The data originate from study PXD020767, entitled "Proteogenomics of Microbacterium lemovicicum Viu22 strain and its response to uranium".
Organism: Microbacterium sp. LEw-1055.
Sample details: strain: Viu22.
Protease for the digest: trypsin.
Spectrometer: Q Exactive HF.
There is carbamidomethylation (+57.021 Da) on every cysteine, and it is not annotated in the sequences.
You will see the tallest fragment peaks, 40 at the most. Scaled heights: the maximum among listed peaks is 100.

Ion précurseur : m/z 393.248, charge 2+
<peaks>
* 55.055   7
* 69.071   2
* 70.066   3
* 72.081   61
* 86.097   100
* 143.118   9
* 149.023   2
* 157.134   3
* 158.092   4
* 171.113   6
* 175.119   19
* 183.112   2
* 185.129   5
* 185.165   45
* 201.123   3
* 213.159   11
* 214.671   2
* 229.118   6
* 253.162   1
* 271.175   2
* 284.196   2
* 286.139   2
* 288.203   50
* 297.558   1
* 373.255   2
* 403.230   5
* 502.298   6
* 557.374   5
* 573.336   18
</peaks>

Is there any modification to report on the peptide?
No, none to report.

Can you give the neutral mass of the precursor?
Taking the proton mass 1.00728 off the m/z and then multiplying by 2 gives 784.481 Da.

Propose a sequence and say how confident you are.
{"VIAVDLR": 0.85, "VLAVDLR": 0.15}
Leucine and isoleucine cannot be told apart here.

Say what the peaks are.
72.08 -> imm(V); 86.10 -> imm(L/I); 143.12 -> internal AV-CO; 157.13 -> internal IA-CO; 158.09 -> y1-NH3; 171.11 -> internal AV; 175.12 -> y1; 185.13 -> internal IA; 185.17 -> a2; 201.12 -> internal DL-CO; 213.16 -> b2; 229.12 -> internal DL; 271.18 -> y2-NH3; 284.20 -> b3; 286.14 -> internal AVD; 288.20 -> y2; 403.23 -> y3; 502.30 -> y4; 573.34 -> y5

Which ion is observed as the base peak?
m/z 86.097 represents imm(L/I), namely the immonium ion of leucine or isoleucine.